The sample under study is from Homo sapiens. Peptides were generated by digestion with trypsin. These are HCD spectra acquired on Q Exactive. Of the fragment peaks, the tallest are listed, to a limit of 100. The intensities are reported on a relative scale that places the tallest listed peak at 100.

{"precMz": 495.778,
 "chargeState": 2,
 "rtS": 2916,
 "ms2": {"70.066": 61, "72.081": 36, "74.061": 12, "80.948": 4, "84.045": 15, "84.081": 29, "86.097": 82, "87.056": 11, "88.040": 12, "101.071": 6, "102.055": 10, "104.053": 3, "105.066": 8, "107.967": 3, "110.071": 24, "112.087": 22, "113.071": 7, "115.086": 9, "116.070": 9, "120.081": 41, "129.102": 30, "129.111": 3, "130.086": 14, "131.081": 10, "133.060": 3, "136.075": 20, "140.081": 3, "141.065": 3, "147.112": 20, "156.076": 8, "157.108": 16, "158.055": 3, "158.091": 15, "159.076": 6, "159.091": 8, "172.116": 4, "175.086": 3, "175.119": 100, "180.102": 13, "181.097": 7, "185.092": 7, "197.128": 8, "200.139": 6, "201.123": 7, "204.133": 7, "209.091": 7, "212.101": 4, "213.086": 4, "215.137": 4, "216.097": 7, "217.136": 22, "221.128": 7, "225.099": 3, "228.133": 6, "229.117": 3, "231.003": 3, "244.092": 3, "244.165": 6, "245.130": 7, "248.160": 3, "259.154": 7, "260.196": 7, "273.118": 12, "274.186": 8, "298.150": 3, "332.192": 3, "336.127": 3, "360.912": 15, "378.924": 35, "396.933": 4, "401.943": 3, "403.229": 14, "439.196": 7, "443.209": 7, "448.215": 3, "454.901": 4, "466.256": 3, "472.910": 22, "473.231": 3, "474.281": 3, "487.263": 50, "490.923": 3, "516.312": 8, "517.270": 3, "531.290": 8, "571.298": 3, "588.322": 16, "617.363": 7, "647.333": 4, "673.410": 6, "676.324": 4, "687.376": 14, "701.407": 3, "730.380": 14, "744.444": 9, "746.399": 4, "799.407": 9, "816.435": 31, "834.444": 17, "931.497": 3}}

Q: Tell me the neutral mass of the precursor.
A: 989.541 Da [(m/z − 1.00728) × 2].

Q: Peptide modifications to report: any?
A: No reportable modification.

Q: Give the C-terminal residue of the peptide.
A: That is arginine (R).

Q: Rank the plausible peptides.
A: RFGLNIDR
P(correct): 0.99

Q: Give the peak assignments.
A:
* 175.12 = y1
* 86.10 = imm(L/I)
* 487.26 = parent-NH3 2+
* 120.08 = imm(F)
* 816.44 = b7
* 112.09 = imm(R-NH3)
* 834.44 = y7
* 588.32 = b5
* 157.11 = y1-H2O
* 158.09 = y1-NH3
* 687.38 = y6
* 403.23 = y3
* 273.12 = y2-NH3
* 88.04 = imm(D)
* 87.06 = imm(N)
* 799.41 = b7-NH3
* 673.41 = a6
* 517.27 = y4
* 571.30 = b5-NH3
* 129.11 = a1
* 701.41 = b6
* 474.28 = b4

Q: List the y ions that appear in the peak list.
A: y1, y3, y4, y6 and y7.

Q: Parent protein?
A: NADH dehydrogenase [ubiquinone] iron-sulfur protein 5 (NDUFS5, O43920), residues 9 to 16.